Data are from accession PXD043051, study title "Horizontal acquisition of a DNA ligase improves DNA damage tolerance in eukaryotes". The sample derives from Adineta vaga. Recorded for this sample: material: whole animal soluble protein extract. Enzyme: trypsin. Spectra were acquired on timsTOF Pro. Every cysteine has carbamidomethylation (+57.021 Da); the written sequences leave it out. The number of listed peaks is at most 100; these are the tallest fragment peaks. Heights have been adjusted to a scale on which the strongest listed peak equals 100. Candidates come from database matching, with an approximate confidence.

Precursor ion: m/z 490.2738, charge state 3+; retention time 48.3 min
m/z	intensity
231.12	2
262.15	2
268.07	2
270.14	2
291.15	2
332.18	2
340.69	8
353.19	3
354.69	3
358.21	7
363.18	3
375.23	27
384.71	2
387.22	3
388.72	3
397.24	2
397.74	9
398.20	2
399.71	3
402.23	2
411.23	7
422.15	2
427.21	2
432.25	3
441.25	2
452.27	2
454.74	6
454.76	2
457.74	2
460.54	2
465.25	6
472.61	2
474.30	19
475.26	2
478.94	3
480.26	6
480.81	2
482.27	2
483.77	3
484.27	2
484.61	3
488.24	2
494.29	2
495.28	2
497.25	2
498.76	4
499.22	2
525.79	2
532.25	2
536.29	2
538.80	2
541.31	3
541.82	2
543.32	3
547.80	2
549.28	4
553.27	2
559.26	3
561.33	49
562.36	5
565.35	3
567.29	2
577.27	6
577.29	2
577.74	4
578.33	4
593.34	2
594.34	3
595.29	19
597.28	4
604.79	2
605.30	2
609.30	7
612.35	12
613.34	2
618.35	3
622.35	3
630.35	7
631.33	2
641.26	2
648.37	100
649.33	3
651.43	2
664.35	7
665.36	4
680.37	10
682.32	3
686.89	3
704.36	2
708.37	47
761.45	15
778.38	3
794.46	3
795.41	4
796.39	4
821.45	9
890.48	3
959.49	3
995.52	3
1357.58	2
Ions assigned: [(262.15, "y2 +SR"), (375.23, "y3 +I"), (474.30, "y4 +V"), (561.33, "y5 +S"), (648.37, "y6 +S"), (761.45, "y7 +L"), (495.28, "y9²⁺ +DL"), (613.34, "y11²⁺ +HV"), (480.26, "b4"), (595.29, "b5 +D"), (708.37, "b6 +L"), (354.69, "b6²⁺"), (821.45, "b7 +L"), (411.23, "b7²⁺"), (454.74, "b8²⁺ +S"), (995.52, "b9 +S"), (547.80, "b10²⁺ +V"), (358.21, "y3-NH3"), (543.32, "y5-H2O"), (630.35, "y6-H2O"), (631.33, "y6-NH3"), (363.18, "b3-H2O"), (577.27, "b5-H2O"), (402.23, "b7-H2O²⁺"), (890.48, "b8-H2O"), (538.80, "b10-H2O²⁺"), (353.19, "a3"), (567.29, "a5"), (680.37, "a6"), (484.27, "prec-H2O³⁺"), (484.61, "prec-NH3³⁺"), (387.22, "int. LSSV"), (465.25, "int. HVDL")]
ID: DKHVDLLSSVISR (prob. 0.99)
Modifications: none; Molecular formula: C63H109N19O21; Precursor error: -3.4 ppm; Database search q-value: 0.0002; Observed mass: 1467.800 Da; Order not fixed by the main ion series: D1-K2, H3-V4, S12-R13